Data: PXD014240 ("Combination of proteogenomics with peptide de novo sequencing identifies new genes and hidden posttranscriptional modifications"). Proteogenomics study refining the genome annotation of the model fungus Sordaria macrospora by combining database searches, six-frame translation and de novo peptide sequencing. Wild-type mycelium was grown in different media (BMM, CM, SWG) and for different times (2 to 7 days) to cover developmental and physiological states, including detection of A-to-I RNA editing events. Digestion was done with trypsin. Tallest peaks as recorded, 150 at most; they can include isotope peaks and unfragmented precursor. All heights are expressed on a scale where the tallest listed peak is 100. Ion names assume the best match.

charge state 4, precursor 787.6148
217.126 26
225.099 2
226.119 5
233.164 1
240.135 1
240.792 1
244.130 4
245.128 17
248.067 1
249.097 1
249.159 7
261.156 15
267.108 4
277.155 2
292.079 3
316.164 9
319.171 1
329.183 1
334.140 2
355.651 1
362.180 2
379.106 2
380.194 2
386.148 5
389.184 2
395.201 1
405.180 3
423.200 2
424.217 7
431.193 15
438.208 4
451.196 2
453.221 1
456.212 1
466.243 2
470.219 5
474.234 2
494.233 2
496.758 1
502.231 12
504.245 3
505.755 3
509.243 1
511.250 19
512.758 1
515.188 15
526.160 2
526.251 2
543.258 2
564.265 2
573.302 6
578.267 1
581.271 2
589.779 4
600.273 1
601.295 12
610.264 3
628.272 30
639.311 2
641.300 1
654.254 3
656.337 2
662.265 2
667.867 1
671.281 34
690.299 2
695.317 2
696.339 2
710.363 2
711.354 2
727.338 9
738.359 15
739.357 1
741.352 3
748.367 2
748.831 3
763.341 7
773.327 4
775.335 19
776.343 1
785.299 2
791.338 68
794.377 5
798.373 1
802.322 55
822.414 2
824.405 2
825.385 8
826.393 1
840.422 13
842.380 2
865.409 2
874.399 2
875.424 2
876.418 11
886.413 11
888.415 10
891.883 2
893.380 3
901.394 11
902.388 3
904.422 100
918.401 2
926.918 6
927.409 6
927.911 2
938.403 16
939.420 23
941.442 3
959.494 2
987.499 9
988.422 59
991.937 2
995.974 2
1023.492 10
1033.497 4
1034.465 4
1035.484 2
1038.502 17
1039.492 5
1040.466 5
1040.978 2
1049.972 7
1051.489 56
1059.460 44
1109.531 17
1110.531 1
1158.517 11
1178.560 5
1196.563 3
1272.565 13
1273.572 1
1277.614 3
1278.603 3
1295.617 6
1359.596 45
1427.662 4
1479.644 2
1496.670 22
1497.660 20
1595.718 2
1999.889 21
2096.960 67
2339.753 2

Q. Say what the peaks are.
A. b7 = 904.422; b6 = 791.338; y19 = 2096.960; y8 = 988.422; b8 = 1051.489; y6 = 802.322; y12 = 1359.596; y9 = 1059.460; y5 = 671.281; b5 = 628.272; y13 = 1496.670; y18 = 1999.889; y4 = 511.250; int. FP = 245.128; y2 = 261.156; b4 = 515.188; int. PFAD = 431.193; y11 = 1272.565; b7-CH4SO = 840.422; int. PFADAV = 601.295; int. PFADA = 502.231; y7 = 901.394; b7-H2O = 886.413; y10 = 1158.517; a8 = 1023.492; b6-CH4SO = 727.338; int. PFA = 316.164; y15-NH3^2+ = 825.385; int. LY-CO = 249.159; y3 = 424.217; a6 = 763.341; y17^2+ = 926.918; b10 = 1295.617; b3 = 386.148; y19-NH3^2+ = 1040.466; b8-H2O = 1033.497; b6-H2O = 773.327; int. HE = 267.108; int. VHSN = 438.208; y2-NH3 = 244.130; b12^2+ = 741.352; b10-H2O = 1277.614; y5-NH3 = 654.254; int. MC(cam) = 292.079; y13^2+ = 748.831; b5-H2O = 610.264; y14 = 1595.718; b8^2+ = 526.251; int. FAD = 334.140; y13-NH3 = 1479.644; y4-NH3 = 494.233; y18-NH3^2+ = 991.937; int. HEL-H2O = 362.180; int. LY = 277.155; b10-H2O^2+ = 639.311; y6-NH3 = 785.299; int. HELY = 543.258; int. HS = 225.099; int. HEL = 380.194; y7^2+ = 451.196; int. ASVM = 389.184; y17-NH3^2+ = 918.401; int. DAVH = 423.200; int. C(cam)S = 248.067; y14^2+ = 798.373; int. AVHS = 395.201; b4-H2O^2+ = 249.097; y11 isotope = 1273.572

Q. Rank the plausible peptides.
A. TM(ox)HELYLFPFADAVHSNVASVMC(cam)SYNK
Confidence in the match: 99%
Next best: nothing close

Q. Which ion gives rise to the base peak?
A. The m/z 904.422 peak is b7, meaning the first 7 residues (TMHELYL), charge 1+.